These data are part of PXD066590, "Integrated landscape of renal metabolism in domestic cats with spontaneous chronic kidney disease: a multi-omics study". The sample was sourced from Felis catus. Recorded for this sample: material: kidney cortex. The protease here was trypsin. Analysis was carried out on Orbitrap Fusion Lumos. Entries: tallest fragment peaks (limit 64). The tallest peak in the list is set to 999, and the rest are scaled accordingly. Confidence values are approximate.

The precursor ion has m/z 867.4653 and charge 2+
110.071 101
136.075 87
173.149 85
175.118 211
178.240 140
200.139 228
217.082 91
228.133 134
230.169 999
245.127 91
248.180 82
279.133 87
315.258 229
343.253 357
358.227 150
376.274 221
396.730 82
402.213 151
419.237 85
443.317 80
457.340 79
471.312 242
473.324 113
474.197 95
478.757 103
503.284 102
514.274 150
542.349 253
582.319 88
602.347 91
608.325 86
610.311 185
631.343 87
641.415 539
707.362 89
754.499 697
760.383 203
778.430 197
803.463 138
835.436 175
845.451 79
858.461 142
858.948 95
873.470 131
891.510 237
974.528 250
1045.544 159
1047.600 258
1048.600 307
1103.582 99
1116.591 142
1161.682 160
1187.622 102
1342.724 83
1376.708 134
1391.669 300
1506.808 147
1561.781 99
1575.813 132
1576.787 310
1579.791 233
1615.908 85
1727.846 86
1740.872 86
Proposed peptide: (tmt)-IC(cam)QELTAAAQPFR - high, 99%
Mass error: +1.6 ppm | Explained intensity: 34% | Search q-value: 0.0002 | Source protein: threonine--tRNA ligase (TARS2, A0ABI7ZS21) | Location: 184-196 | Taxon: Felis catus | Precursor neutral mass: 1732.916 Da | Residues the ladder does not order: P11-F12
Fragment matches: 175.118 y1 +R | 419.237 y3 +PF | 1103.582 y10 | 1391.669 y12 +C(cam)Q | 343.253 b1 +(tmt)-I | 503.284 b2 +C(cam) | 631.343 b3 +Q | 760.383 b4 +E | 873.470 b5 +L | 974.528 b6 +T | 1045.544 b7 +A | 1116.591 b8 +A | 1187.622 b9 +A | 402.213 y3-NH3 | 315.258 a1 | 858.461 prec-H2O++ | 858.948 prec-NH3++ | 230.169 whole tag